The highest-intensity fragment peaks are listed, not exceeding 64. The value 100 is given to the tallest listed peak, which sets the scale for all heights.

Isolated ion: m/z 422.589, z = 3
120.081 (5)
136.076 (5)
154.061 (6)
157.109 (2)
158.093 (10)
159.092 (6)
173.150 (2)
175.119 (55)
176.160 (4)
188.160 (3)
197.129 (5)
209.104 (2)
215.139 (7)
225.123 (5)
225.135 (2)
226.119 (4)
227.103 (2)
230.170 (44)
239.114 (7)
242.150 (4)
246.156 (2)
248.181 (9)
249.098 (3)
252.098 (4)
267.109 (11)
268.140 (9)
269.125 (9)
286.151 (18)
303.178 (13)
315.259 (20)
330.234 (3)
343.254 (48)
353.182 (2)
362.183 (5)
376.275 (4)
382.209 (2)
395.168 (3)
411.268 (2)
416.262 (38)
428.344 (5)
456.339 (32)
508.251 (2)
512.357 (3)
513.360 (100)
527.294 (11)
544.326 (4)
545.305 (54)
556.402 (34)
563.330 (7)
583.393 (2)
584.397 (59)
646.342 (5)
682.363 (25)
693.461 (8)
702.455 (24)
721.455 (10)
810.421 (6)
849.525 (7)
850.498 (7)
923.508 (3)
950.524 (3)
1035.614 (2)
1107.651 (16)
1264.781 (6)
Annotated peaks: y(1) 175.12; y(2) 303.18; y(3) 416.26; y(4) 545.31; y(5) 682.36; y(7) 810.42; y(8) 923.51; b(1) 343.25; b(2) 456.34; b(3) 513.36; b(4) 584.40; b(5) 721.46; b(6) 850.50; y(1)-H2O 157.11; y(1)-NH3 158.09; y(2)-NH3 286.15; y(4)-H2O 527.29; a(1) 315.26; a(2) 428.34; a(4) 556.40; a(5) 693.46; AH internal 209.10; HE-CO internal 239.11; IQ internal 242.15; HE-H2O internal 249.10; HE internal 267.11; GAHE internal 395.17; HEIQ internal 508.25; intact tag 230.17
Possible peptides:
  [+229.1629]-LLGAHEIQR (high)
PTMs: a TMT 6/10/11-plex tag on the N-terminus; Calculated mass: 1264.7455 Da; Explained intensity: 78%; Cleavages seen: 8 of 8; Observed mass: 1264.745 Da; Order not fixed by the main ion series: none

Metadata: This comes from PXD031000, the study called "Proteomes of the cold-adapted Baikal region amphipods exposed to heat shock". Sample conditions: organism: Eulimnogammarus cyaneus; material: whole body; mixed conditions: heat shock (24.6 °C, 24 h), control 6 °C before and after exposition, pooled reference. The protein sample was treated with trypsin for digestion. For these measurements the instrument was Q Exactive. Charge deconvolution was applied to those fragments whose charge was readable.